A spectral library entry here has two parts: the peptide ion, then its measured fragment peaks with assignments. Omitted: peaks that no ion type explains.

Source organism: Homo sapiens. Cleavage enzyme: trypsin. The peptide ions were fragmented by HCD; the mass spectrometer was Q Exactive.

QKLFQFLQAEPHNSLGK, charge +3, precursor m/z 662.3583
- 147.1127 = 11.8 y1
- 204.1342 = 17.9 y2
- 239.1499 = 26.9 b2-H2O
- 240.1337 = 25.0 b2-NH3
- 276.1339 = 18.5 internal FQ
- 353.2169 = 13.5 b3-NH3
- 370.2445 = 12.9 b3
- 376.7057 = 44.5 y7++
- 389.2176 = 13.5 internal LFQ
- 500.2905 = 10.3 b4-NH3
- 518.2932 = 15.7 y5
- 532.2653 = 10.2 y10-NH3++
- 655.3530 = 13.6 y6
- 656.3541 = 35.6 precursor-H2O+++
- 656.6847 = 70.4 precursor-NH3+++
- 726.3685 = 10.9 y13-NH3++
- 735.3837 = 15.0 y7-NH3
- 752.4031 = 100.0 y7
- 775.4182 = 13.9 b6-NH3
- 808.4123 = 11.0 y14++
- 881.4456 = 18.3 y8
- 887.5199 = 8.6 b7-H2O
- 888.5023 = 11.7 b7-NH3
- 952.4835 = 45.9 y9
- 1063.5225 = 18.6 y10-NH3
- 1080.5459 = 25.0 y10
- 1193.6268 = 8.3 y11
Assignment confidence: 99%

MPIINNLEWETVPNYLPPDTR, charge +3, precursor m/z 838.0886
- 212.1027 = 17.9 internal PN
- 213.0868 = 5.8 internal PD
- 276.1662 = 30.2 y2
- 293.1527 = 9.2 y5++
- 316.1287 = 3.9 internal EW
- 342.1820 = 4.6 b3
- 375.1656 = 22.8 internal PNY
- 471.2219 = 3.3 y4-NH3
- 488.2489 = 14.1 y4
- 536.7747 = 22.6 y9++
- 568.2730 = 3.1 y5-NH3
- 585.2986 = 67.0 y5
- 683.3495 = 3.6 b6
- 698.3802 = 12.2 y6
- 796.4379 = 6.9 b7
- 861.4460 = 10.2 y7
- 908.4523 = 8.4 b8-NH3
- 925.4802 = 31.6 b8
- 975.4873 = 6.5 y8
- 1055.5197 = 5.2 y9-NH3
- 1072.5419 = 100.0 y9
- 1094.5411 = 3.4 b9-NH3
- 1111.5594 = 9.5 b9
- 1240.6055 = 6.5 b10
- 1323.6416 = 19.0 b11-H2O
- 1341.6531 = 3.3 b11
- 1422.7080 = 4.4 b12-H2O
Assignment confidence: 99%

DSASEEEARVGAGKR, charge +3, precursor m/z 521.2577
- 131.0813 = 5.0 internal SA-CO
- 159.0761 = 5.2 internal SA
- 175.0714 = 28.3 a2
- 175.1189 = 12.8 y1
- 185.0556 = 19.7 b2-H2O
- 203.0663 = 21.1 b2
- 256.0928 = 20.9 b3-H2O
- 274.1031 = 3.9 b3
- 407.7529 = 7.8 y8++
- 472.2763 = 5.3 y9++
- 536.7964 = 27.3 y10++
- 592.3084 = 4.1 y11-H2O++
- 601.3168 = 27.5 y11++
- 644.8331 = 100.0 y12++
- 671.3456 = 6.3 y13-H2O++
- 680.3513 = 67.2 y13++
Assignment confidence: 99%

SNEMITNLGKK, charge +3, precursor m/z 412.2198
- 86.0969 = 100.0 immonium L/I
- 87.0558 = 10.8 immonium N
- 102.0552 = 11.2 immonium E
- 104.0530 = 12.2 immonium M
- 129.1022 = 44.3 y1-H2O
- 130.0862 = 11.2 y1-NH3
- 147.1126 = 19.9 y1
- 185.0555 = 19.6 b2-NH3
- 186.1234 = 9.5 internal GK
- 187.1437 = 12.8 internal IT-CO
- 202.0819 = 34.0 b2
- 215.1387 = 10.0 internal IT
- 216.0976 = 8.3 internal TN
- 233.0949 = 11.1 internal EM-CO
- 261.0905 = 8.9 internal EM
- 314.0977 = 17.7 b3-NH3
- 330.7047 = 13.2 y6++
- 331.1237 = 14.3 b3
- 332.2286 = 21.2 y3
- 387.2458 = 29.0 y7++
- 445.3128 = 16.4 y4
- 452.7677 = 14.6 y8++
- 508.2833 = 20.5 y9-H2O++
- 559.3557 = 24.9 y5
- 565.8014 = 15.0 y10-NH3++
- 643.3791 = 7.7 y6-NH3
- 660.4031 = 65.5 y6
- 773.4868 = 25.5 y7
Assignment confidence: 99%

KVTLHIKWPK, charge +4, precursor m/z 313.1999
- 110.0715 = 51.1 immonium H
- 129.1023 = 86.9 y1-H2O
- 130.0861 = 24.2 y1-NH3
- 147.1127 = 32.8 y1
- 159.0916 = 35.3 immonium W
- 207.1135 = 13.3 y3-NH3++
- 226.1543 = 13.7 y2-H2O
- 244.1655 = 62.9 y2
- 308.9428 = 100.0 precursor-NH3++++
- 309.1937 = 57.4 precursor-NH3++++ M+1
- 352.1989 = 11.7 internal TLH
- 404.7448 = 34.2 y6++
- 430.2441 = 14.5 y3
- 461.2862 = 18.7 y7++
- 511.8114 = 36.7 y8++
Assignment confidence: 99%

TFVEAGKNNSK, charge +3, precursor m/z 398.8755
- 84.0449 = 28.2 immonium E-H2O
- 84.0813 = 73.9 immonium K-NH3
- 102.0551 = 12.1 immonium E
- 120.0810 = 39.4 immonium F
- 129.1023 = 60.9 y1-H2O
- 130.0862 = 11.7 y1-NH3
- 147.1128 = 20.5 y1
- 201.1231 = 25.5 internal VE-CO
- 221.1283 = 100.0 a2
- 223.1077 = 21.3 y4-NH3++
- 229.1178 = 22.4 internal VE
- 249.1227 = 16.1 b2
- 359.6951 = 18.5 y7++
- 415.2106 = 21.3 b8-H2O++
- 424.2164 = 27.0 b8++
- 473.7516 = 53.1 y9++
- 547.2845 = 27.4 y10++
- 647.3482 = 15.0 y6
- 718.3838 = 39.8 y7
- 847.4265 = 21.8 b8
Assignment confidence: 99%